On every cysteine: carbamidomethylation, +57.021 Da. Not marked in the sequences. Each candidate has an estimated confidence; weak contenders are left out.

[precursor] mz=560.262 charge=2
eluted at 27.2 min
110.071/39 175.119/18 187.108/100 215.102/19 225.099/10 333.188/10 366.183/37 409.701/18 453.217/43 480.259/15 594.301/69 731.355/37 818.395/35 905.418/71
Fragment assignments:
175.119  y1+ +R
333.188  y3+ +SA
480.259  y4+ +F
594.301  y5+ +N
731.355  y6+ +H
366.183  y6++
818.395  y7+ +S
409.701  y7++
905.418  y8+ +S
453.217  y8++
215.102  b2+ +DV
187.108  a2+
225.099  SH internal
110.071  imm H
First choice: DVSSHNFSAR (0.99)
Mods: none
Chemical formula: C46H70N16O17
Theoretical neutral mass: 1118.5105 Da
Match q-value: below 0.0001
Organism: Solanum lycopersicum

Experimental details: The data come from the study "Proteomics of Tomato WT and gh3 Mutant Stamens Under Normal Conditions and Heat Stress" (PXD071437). The sample was taken from Solanum lycopersicum. Conditions of this sample: strain: Micro-Tom; material: stamens from 10 mm floral buds. Cleavage enzyme: trypsin. Note that the instrument was Q Exactive.